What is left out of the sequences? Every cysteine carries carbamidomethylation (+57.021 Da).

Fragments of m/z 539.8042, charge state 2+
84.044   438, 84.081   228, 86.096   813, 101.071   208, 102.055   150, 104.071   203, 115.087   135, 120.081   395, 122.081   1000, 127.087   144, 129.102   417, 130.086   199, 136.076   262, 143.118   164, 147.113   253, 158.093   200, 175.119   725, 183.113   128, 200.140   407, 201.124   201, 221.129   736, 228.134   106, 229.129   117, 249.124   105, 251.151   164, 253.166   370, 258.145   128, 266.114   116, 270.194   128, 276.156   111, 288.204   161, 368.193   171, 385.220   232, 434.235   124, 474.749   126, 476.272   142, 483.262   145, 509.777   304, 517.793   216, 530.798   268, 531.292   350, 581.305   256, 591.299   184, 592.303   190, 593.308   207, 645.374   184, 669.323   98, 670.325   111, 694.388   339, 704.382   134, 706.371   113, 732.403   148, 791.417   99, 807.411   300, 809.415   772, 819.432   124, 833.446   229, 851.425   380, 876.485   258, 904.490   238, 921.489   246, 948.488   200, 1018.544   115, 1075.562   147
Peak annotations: 86.096 = Imm-L/I, 120.081 = Imm-F, 158.093 = y1-NH3+, 175.119 = y1+, 229.129 = y2-NH3+, 253.166 = b2-NH3+, 270.194 = b2+, 368.193 = b3-NH3+, 385.220 = b3+, 434.235 = y4+, 474.749 = y8-NH3++, 483.262 = y8++, 530.798 = precursor-H2O++, 531.292 = precursor-NH3++, 581.305 = y5+, 645.374 = b5+, 694.388 = y6+, 732.403 = b6+, 809.415 = y7+, 833.446 = b7+, 904.490 = b8+, 948.488 = y8-NH3+
Plausible peptides:
#1 IRDLFSTAR: confident
Modified residues: none
Precursor error: +0.7 ppm
Intensity explained: 41%
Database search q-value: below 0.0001
From protein: Inactive ATP-dependent zinc metalloprotease FTSHI 3 (KIW84_011624, A0A9D5BFE7)
Order taken from the database: none
Likely interfering peptide: LHTTSEAGNLDSLEK, charge 3, m/z 538.94; its peaks: 147.113 = y1+, 251.151 = b2+, 276.156 = y2+, 476.272 = y4+, 591.299 = y5+, 669.323 = b6+, 704.382 = y6+

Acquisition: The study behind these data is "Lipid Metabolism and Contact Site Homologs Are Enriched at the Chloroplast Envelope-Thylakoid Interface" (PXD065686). In terms of species, the sample is from Lathyrus oleraceus. Sample details: material: chloroplast membrane fraction; extract: sucrose gradient membrane fraction, in-gel tryptic digest. Digest: trypsin. Instrument used: Orbitrap Eclipse.